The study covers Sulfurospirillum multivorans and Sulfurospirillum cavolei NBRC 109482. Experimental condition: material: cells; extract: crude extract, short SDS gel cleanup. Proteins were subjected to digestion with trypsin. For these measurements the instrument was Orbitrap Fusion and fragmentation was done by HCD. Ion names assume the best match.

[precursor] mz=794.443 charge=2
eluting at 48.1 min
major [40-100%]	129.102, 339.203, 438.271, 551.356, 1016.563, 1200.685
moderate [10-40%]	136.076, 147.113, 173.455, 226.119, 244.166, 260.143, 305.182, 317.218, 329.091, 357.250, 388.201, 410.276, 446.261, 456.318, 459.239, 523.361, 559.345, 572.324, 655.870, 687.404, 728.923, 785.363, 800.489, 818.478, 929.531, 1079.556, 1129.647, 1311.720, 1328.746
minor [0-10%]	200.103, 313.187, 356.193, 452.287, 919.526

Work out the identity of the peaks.
| m/z | ion |
|---|---|
| 147.11 | y1 |
| 317.22 | y3 |
| 446.26 | y4 |
| 559.35 | y5 |
| 687.40 | y6 |
| 800.49 | y7 |
| 929.53 | y8 |
| 1016.56 | y9 |
| 1129.65 | y10 |
| 1200.69 | y11 |
| 1328.75 | y12 |
| 728.92 | y13^2 |
| 260.14 | b2 |
| 388.20 | b3 |
| 459.24 | b4 |
| 572.32 | b5 |
| 129.10 | y1-H2O |
| 1311.72 | y12-NH3 |
| 655.87 | y12-H2O^2 |
| 200.10 | internal QA |
| 313.19 | internal QAL |

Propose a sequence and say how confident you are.
MKQALSELQIEGIK (prob. 0.99)